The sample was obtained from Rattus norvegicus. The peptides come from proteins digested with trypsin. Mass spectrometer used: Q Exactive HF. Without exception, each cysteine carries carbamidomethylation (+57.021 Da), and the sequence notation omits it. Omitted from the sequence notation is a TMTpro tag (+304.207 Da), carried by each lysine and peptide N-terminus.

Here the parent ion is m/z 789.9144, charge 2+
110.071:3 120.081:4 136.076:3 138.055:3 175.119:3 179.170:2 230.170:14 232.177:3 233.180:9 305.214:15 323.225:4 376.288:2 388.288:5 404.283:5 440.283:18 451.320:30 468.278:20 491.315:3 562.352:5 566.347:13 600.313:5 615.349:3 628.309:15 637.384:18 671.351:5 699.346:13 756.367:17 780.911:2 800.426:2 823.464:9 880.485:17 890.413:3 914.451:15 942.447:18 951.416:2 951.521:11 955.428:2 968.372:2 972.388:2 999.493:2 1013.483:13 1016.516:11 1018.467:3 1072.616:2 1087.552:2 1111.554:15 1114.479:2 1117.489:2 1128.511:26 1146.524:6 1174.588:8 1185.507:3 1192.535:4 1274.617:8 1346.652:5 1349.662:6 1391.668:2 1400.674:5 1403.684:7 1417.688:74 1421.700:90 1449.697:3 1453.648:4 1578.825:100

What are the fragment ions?
451.320 [y1]; 566.347 [y2]; 637.384 [y3]; 823.464 [y4]; 880.485 [y5]; 951.521 [y6]; 1111.554 [y7]; 468.278 [b1]; 628.309 [b2]; 699.346 [b3]; 756.367 [b4]; 942.447 [b5]; 1013.483 [b6]; 1128.511 [b7]; 440.283 [a1]; 600.313 [a2]; 671.351 [a3]; 914.451 [a5]; 780.911 [parent-18^2+]; 1578.825 [parent]; 136.076 [Y immonium]; 305.214 [intact tag]

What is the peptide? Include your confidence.
1. YCAGWADK - firm, 99%
Further peaks fit a co-eluting peptide: VSAPPSAASPFSR [z=2] - 175.119 [y1]; 491.315 [b2]; 562.352 [b3]; 1016.516 [y10]; 1087.552 [y11]; 1174.588 [y12]